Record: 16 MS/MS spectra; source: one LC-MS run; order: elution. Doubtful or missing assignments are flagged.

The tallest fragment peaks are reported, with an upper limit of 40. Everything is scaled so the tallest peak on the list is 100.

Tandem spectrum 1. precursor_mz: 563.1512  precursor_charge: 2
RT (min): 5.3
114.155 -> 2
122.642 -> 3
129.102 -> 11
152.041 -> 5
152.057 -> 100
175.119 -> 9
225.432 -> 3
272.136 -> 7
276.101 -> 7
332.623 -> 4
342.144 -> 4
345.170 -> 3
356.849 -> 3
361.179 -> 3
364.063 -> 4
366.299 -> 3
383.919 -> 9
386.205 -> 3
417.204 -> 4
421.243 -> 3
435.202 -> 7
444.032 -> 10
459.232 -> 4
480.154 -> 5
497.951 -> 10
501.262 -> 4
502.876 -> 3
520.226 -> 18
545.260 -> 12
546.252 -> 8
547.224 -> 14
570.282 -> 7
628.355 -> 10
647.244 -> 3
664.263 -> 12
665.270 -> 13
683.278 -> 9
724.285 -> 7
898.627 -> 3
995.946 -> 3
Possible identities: no reliable match
Measured neutral mass: 1124.288 Da

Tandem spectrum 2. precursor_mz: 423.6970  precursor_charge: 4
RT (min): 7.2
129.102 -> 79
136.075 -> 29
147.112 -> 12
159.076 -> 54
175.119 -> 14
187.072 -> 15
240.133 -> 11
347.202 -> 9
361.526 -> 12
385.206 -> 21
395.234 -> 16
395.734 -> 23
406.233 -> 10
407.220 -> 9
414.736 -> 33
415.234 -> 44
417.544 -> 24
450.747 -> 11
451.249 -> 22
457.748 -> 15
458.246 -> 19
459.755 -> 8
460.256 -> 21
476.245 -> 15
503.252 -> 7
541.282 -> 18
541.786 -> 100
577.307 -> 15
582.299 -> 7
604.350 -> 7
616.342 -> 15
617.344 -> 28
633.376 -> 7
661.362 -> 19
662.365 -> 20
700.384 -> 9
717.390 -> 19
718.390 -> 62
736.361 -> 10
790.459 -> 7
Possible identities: no confident match
Measured neutral mass: 1690.759 Da

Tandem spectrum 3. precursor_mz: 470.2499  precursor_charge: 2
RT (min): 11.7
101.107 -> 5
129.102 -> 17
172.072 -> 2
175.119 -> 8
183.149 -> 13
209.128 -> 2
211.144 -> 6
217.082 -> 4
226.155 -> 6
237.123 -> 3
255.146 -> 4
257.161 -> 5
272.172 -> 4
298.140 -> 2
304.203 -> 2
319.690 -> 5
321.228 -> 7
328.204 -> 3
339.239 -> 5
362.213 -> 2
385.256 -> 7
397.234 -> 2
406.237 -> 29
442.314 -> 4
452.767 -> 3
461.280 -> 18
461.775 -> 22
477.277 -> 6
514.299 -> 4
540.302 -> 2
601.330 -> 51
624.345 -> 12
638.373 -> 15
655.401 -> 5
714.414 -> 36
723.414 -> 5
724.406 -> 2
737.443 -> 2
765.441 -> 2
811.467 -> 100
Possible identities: unassigned
Measured neutral mass: 938.485 Da
Seems to contain ions of: KPISELPR (2+, m/z 470.28): y1 175.119, b2 226.155, y2 272.172, b3 339.239, y3 385.256, y4 514.299, y5 601.330, y6 714.414, y7 811.467

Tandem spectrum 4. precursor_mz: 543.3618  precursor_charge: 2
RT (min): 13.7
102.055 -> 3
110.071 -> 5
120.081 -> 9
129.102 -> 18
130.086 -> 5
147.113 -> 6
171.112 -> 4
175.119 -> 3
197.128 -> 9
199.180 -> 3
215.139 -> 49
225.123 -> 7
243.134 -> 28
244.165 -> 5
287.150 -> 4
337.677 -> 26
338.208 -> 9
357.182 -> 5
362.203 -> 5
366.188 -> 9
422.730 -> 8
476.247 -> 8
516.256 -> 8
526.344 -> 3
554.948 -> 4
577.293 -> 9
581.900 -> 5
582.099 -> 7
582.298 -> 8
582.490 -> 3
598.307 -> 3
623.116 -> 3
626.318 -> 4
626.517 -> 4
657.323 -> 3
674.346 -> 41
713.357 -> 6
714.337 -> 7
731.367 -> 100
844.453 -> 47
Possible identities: unidentified
Measured neutral mass: 1084.709 Da
Seems to contain ions of: ELLGPTNSQK (2+, m/z 543.79): y1 147.113, b2 243.134, y3 362.203, y4 476.247, y5 577.293, y6 674.346, y7 731.367, y8 844.453

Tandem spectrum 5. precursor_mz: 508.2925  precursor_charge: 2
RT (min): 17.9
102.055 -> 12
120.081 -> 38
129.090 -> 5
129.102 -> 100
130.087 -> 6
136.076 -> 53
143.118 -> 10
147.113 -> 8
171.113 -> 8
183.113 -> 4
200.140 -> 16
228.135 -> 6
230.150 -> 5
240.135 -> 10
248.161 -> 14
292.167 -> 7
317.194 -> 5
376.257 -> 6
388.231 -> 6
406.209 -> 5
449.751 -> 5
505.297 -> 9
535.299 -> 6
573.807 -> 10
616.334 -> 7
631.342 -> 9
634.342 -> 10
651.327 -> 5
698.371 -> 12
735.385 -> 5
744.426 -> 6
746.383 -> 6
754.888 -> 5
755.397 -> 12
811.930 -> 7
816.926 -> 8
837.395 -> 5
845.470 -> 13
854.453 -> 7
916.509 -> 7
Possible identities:
* VATLEQLNK (strong, 95%)
Explained intensity: 39%
Bonds covered: 5 of 8
Measured neutral mass: 1014.570 Da
Annotation: [(147.113, "y1"), (631.342, "y5"), (744.426, "y6"), (845.470, "y7"), (916.509, "y8"), (171.113, "b2"), (129.102, "y1-H2O"), (130.087, "y1-NH3"), (449.751, "y8-H2O++"), (143.118, "a2"), (102.055, "immonium E")]
Another precursor seems to contribute: YKNLNGLRGEFTEEKTK (4+, m/z 507.52): y2 248.161, b2 292.167, y3 376.257, b3 406.209, y4 505.297, y5 634.342, y6 735.385

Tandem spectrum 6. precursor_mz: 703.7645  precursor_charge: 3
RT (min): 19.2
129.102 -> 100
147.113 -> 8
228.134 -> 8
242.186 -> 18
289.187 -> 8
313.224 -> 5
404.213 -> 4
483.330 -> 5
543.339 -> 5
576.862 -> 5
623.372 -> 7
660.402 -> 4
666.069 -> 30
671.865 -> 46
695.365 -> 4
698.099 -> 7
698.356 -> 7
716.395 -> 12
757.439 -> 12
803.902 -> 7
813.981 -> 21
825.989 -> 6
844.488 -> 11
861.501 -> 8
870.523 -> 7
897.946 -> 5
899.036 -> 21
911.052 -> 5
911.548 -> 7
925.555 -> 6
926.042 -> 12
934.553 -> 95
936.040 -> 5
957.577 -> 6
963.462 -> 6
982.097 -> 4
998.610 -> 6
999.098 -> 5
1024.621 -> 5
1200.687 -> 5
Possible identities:
* LKLGIARLLLDHHANPSLK (weak, 55%)
Measured neutral mass: 2108.272 Da
Annotation: [(147.113, "y1"), (757.439, "y13++"), (934.553, "y17++"), (623.372, "y17+++"), (998.610, "y18++"), (666.069, "y18+++"), (242.186, "b2"), (925.555, "b17++"), (982.097, "b18++"), (129.102, "y1-H2O"), (926.042, "y17-NH3++"), (698.099, "parent-NH3+++")]

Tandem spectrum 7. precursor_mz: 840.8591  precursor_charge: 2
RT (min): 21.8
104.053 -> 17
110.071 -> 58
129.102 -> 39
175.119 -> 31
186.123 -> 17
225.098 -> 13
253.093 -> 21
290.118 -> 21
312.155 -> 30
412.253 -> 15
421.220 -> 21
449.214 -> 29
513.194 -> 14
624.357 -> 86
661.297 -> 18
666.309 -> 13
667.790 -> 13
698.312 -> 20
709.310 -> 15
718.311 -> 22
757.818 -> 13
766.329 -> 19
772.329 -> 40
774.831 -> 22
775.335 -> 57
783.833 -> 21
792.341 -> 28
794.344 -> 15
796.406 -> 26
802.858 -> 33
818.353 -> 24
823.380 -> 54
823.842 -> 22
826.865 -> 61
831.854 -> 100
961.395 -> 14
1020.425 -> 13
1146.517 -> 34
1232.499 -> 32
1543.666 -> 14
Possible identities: no peptide assigned
Measured neutral mass: 1679.704 Da

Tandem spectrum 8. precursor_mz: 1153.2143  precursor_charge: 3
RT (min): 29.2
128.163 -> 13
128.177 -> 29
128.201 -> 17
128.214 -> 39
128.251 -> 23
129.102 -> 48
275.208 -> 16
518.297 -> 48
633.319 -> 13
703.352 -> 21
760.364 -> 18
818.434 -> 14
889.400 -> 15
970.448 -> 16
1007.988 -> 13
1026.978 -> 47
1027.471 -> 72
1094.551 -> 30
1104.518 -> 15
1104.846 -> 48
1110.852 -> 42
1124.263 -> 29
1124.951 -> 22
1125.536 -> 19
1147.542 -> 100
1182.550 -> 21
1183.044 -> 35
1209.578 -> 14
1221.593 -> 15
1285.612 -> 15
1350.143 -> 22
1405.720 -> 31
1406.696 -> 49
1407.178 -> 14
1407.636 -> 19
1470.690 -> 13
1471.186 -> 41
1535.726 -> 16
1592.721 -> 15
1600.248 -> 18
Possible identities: unassigned
Measured neutral mass: 3456.621 Da

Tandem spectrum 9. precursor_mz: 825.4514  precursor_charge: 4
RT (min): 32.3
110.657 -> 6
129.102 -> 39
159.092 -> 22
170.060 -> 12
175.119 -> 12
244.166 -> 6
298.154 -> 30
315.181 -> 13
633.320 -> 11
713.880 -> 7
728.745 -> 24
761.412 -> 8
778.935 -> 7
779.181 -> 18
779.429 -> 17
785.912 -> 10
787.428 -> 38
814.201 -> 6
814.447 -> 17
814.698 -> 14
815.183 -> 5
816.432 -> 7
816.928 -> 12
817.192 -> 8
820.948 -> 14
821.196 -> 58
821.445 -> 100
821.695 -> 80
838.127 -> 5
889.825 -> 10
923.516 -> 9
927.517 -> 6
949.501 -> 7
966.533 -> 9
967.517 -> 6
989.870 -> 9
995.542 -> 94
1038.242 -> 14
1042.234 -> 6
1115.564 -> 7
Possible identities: no confident match
Measured neutral mass: 3297.776 Da

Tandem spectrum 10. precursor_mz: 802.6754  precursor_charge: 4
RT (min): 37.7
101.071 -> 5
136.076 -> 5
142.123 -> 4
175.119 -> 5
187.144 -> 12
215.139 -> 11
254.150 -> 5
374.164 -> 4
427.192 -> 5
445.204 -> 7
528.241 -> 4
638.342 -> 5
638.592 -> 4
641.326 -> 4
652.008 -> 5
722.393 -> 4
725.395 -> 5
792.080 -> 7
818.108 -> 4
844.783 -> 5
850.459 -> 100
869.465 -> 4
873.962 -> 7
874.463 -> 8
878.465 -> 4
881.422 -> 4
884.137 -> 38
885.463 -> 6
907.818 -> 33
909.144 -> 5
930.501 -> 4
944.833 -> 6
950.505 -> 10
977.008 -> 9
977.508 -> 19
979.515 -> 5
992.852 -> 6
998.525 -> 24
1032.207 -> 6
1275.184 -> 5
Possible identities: no peptide assigned
Measured neutral mass: 3206.672 Da

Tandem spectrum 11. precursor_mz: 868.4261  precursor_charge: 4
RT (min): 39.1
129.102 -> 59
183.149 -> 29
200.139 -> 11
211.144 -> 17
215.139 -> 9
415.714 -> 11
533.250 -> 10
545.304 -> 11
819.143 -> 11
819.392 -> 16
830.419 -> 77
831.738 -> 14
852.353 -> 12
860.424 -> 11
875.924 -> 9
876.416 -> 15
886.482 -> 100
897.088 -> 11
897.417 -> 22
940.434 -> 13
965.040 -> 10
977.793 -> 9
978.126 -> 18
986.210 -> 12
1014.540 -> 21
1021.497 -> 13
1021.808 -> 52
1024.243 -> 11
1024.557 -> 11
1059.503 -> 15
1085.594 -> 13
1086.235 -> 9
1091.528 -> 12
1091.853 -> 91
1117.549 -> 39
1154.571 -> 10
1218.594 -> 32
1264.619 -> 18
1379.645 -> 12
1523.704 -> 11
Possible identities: no reliable match
Measured neutral mass: 3469.675 Da

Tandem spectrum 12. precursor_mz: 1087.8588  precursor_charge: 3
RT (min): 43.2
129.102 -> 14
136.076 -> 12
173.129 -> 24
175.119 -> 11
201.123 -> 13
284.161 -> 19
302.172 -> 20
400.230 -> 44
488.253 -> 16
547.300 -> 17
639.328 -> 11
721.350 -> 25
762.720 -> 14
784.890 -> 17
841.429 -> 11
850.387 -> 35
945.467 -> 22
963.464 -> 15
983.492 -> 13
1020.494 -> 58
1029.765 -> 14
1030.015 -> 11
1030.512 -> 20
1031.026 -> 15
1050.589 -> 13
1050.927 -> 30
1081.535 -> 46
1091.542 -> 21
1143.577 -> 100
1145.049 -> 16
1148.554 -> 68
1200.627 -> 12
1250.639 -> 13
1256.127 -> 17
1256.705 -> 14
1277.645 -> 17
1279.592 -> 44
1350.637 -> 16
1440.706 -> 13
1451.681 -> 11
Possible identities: no reliable match
Measured neutral mass: 3260.555 Da

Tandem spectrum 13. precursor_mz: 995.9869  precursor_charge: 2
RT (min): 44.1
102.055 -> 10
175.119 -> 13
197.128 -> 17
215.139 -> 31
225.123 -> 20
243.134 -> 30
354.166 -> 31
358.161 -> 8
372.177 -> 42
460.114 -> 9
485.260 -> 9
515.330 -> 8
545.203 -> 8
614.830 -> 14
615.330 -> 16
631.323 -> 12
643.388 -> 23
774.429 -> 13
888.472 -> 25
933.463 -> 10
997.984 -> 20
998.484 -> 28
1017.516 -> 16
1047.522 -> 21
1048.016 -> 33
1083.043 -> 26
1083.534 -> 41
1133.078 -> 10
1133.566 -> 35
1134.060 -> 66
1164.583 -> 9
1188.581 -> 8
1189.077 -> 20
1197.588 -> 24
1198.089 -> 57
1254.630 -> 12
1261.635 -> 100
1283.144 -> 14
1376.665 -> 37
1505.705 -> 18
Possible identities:
* EIELEDPFENMGAQLVR with an M+1 precursor (strong, 90%)
Explained intensity: 48%
Bonds covered: 12 of 16
Measured neutral mass: 1989.959 Da (M+1 peak)
Annotation: [(175.119, "y1"), (515.330, "y4"), (643.388, "y6"), (774.429, "y7"), (888.472, "y8"), (1017.516, "y9"), (1164.583, "y10"), (1261.635, "y11"), (631.323, "y11++"), (1376.665, "y12"), (1505.705, "y13"), (243.134, "b2"), (372.177, "b3"), (485.260, "b4"), (225.123, "b2-H2O"), (354.166, "b3-H2O"), (102.055, "a1"), (215.139, "a2"), (358.161, "internal-LED")]

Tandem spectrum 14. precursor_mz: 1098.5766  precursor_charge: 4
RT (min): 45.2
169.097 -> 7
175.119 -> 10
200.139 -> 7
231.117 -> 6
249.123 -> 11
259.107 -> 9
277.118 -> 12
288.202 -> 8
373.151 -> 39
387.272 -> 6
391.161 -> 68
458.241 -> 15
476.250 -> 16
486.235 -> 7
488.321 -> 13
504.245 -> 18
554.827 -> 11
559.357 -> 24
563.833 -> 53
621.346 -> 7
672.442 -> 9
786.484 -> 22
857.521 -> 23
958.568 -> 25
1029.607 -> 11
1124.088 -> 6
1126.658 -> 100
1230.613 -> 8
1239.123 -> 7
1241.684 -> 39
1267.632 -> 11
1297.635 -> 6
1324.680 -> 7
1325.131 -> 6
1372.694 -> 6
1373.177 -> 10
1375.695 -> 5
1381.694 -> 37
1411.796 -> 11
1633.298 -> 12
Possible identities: no confident match
Measured neutral mass: 4390.277 Da

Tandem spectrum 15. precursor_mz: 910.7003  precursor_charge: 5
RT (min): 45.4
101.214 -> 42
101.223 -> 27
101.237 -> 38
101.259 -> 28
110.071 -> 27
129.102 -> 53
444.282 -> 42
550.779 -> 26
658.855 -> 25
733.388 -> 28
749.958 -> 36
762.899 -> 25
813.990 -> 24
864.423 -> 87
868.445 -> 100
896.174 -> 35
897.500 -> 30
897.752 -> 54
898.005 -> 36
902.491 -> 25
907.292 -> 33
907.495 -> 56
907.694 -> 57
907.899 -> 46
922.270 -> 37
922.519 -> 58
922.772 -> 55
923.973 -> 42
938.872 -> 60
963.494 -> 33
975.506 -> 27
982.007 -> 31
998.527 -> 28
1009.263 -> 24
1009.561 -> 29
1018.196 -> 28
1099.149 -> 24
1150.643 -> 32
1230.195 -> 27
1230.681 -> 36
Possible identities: not identified
Measured neutral mass: 4548.465 Da

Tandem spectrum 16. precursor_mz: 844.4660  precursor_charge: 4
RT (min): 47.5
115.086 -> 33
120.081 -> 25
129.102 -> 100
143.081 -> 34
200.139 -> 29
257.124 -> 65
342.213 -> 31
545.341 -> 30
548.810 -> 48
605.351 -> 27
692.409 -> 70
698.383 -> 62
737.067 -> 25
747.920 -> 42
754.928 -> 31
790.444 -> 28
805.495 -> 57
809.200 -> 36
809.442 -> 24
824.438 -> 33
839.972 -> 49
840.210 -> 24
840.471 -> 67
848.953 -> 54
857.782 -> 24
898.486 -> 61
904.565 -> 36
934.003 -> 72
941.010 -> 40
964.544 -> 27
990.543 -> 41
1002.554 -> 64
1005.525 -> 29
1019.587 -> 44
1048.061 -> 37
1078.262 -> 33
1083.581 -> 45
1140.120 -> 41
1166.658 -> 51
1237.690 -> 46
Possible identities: none found
Measured neutral mass: 3373.835 Da

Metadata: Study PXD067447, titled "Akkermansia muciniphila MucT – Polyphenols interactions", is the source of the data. The analysed material came from Akkermansia muciniphila ATCC BAA-835. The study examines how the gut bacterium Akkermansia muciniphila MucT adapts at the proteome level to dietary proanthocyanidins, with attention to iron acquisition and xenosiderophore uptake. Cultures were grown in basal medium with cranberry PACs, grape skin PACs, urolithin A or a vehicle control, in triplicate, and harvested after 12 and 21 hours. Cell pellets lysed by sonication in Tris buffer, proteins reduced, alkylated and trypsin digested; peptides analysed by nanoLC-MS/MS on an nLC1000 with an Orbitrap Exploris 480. The sample: strain: MucT (ATCC BAA-835); material: cells; medium: basal medium; treatment: vehicle control; time: 21 h. Enzyme used for proteolysis: trypsin. Acquisition: HCD on Orbitrap Exploris 480.